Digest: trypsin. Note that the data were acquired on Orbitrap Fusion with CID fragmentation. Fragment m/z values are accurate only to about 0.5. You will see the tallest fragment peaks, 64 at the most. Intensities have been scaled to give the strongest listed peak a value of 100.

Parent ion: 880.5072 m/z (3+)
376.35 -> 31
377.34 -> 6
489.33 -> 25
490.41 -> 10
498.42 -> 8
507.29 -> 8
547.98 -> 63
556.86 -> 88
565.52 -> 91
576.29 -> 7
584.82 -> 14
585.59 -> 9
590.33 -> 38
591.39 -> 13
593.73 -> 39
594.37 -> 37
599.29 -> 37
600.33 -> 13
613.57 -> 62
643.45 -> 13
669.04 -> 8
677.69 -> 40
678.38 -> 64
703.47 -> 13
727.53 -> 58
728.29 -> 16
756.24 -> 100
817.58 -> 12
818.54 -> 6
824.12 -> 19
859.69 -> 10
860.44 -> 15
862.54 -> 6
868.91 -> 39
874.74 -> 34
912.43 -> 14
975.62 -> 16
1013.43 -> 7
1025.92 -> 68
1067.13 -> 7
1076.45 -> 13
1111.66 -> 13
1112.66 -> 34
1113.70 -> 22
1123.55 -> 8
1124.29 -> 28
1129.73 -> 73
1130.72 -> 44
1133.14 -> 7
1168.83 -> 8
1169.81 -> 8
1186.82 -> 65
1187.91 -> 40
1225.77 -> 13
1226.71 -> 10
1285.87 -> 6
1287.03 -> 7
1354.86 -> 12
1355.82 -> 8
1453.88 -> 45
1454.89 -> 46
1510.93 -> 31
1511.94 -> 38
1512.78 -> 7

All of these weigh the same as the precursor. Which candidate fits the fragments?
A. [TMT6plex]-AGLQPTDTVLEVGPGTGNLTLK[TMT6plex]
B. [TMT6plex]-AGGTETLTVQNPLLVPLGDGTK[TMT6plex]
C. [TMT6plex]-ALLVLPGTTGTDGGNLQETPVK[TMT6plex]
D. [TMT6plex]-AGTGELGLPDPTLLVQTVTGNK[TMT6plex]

Which one? A, [TMT6plex]-AGLQPTDTVLEVGPGTGNLTLK[TMT6plex]. Matched fragment ions of the b and y series: 22 for A, 6 for B, 3 for C and 5 for D.

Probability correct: 99%
Annotated peaks:
mz,ion
376.35,y1 +K[TMT6plex]
489.33,y2 +L
590.33,y3 +T
703.47,y4 +L
817.58,y5 +N
975.62,y7 +TG
1129.73,y9 +PG
565.52,y9^2
1186.82,y10 +G
1285.87,y11 +V
643.45,y11^2
599.29,b4
507.29,b8^2
1112.66,b9 +V
1225.77,b10 +L
1354.86,b11 +E
1453.88,b12 +V
727.53,b12^2
1510.93,b13 +G
756.24,b13^2
1025.92,b19^2
1111.66,y9-18
1168.83,y10-18
669.04,b11-18^2
824.12,b15-18^2
1067.13,b20-18^2
912.43,b7 or b17^2
1076.45,b20^2 or y19-18^2
377.34,y1 M+1
490.41,y2 M+1
591.39,y3 M+1
600.33,b4 M+1
818.54,y5 M+1
1113.70,b9 M+1
1130.72,y9 M+1
1187.91,y10 M+1
1226.71,b10 M+1
1355.82,b11 M+1
1454.89,b12 M+1